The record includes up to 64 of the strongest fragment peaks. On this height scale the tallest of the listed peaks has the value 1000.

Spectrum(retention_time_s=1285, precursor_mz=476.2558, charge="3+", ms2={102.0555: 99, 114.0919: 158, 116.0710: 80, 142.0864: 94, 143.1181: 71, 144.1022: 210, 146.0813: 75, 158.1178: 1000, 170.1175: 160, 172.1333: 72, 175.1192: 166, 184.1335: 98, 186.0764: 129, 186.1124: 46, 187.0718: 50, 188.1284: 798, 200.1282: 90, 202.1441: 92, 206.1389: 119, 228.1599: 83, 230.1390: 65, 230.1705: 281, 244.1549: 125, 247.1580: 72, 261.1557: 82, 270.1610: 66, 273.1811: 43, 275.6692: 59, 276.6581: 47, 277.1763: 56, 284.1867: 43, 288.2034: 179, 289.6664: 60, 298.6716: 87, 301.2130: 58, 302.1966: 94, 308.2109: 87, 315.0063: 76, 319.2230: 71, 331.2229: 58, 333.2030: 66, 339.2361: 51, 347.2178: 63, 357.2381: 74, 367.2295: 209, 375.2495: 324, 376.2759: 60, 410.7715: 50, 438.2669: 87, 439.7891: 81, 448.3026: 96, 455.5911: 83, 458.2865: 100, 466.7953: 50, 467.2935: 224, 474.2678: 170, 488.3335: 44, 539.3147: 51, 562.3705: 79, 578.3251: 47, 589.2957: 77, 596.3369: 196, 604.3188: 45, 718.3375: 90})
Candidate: [TMT6plex]-HATGIEDGELR
Reliability: very strong, 99%
Calculated mass: 1425.7415 Da | Share of listed intensity explained: 26% | Protein: Cullin-4B (Cul4b, A2A432) | Location: 826-836 | Neutral mass: 1425.746 Da | Order not fixed by the main ion series: G8-E9
Matched peaks: 175.1192: y1 | 288.2034: y2 | 474.2678: y4 | 589.2957: y5 | 718.3375: y6 | 367.2295: b1 | 438.2669: b2 | 539.3147: b3 | 270.1610: b3²⁺ | 596.3369: b4 | 298.6716: b4²⁺ | 261.1557: b3-H2O²⁺ | 578.3251: b4-H2O | 289.6664: b4-H2O²⁺ | 339.2361: a1 | 102.0555: E immonium | 230.1705: tag ion

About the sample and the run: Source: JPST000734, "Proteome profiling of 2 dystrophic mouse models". Organism(s): Mus musculus. Recorded for this sample: strain: C57BL/6 background; material: tibialis anterior muscle; health: mixed: healthy and Duchenne muscular dystrophy models; time: 16 weeks of age; multiplexed genotypes: wild type, mdx, mdx52 (3 mice each); fraction: IEF fraction 60. Digestion enzyme: trypsin. Fragmentation: HCD; instrument: Q Exactive.